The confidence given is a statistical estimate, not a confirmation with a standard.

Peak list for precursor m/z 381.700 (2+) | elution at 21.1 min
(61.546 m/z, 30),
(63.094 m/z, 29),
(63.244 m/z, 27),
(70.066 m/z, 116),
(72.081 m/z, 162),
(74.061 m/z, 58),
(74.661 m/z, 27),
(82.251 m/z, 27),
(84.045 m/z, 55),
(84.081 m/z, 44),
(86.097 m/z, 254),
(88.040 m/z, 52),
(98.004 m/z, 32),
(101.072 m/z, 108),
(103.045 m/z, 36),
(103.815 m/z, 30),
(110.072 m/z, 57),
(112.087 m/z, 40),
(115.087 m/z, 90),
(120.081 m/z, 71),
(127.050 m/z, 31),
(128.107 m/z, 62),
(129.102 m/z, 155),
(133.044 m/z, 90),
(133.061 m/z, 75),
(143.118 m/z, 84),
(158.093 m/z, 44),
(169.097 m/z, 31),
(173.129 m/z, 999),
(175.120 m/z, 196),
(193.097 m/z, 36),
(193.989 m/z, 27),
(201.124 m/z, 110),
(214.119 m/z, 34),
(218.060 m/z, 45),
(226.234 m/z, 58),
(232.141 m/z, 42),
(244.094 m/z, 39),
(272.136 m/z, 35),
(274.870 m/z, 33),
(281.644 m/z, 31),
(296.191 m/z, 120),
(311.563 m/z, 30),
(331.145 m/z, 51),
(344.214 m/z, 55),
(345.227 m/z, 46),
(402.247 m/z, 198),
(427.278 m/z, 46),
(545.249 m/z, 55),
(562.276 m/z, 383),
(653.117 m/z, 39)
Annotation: 175.120 [y1 +R]; 232.141 [y2 +G]; 345.227 [y3 +I]; 402.247 [y4 +G]; 562.276 [y5 +C(cam)]; 281.644 [y5++]; 201.124 [b2 +TV]; 158.093 [y1-NH3]; 545.249 [y5-NH3]; 74.061 [a1]; 173.129 [a2]; 218.060 [internal C(cam)G]; 331.145 [internal C(cam)GI]; 72.081 [immonium V]; 86.097 [immonium L/I]; 112.087 [immonium R-NH3]; 133.044 [immonium C(cam)]
Best candidate: TVC(cam)GIGR
Assignment confidence: 98%
Mods: carbamidomethylation on C3; Theoretical neutral mass: 761.3854 Da; Explained intensity: 61%; Bonds covered: 5 of 6; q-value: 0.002; From protein: TIGR03842 family LLM class F420-dependent oxidoreductase (OGH68_30790, A0ABY6IHN0); Residues: 89-95; Taxon: Streptomyces peucetius; Observed mass: 761.385 Da; Order not fixed by the main ion series: T1-V2

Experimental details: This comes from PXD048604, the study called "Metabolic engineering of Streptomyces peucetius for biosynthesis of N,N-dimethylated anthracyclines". The specimen is from Streptomyces peucetius subsp. caesius. enzyme=trypsin. Spectra from Q Exactive HF, fragmentation method HCD.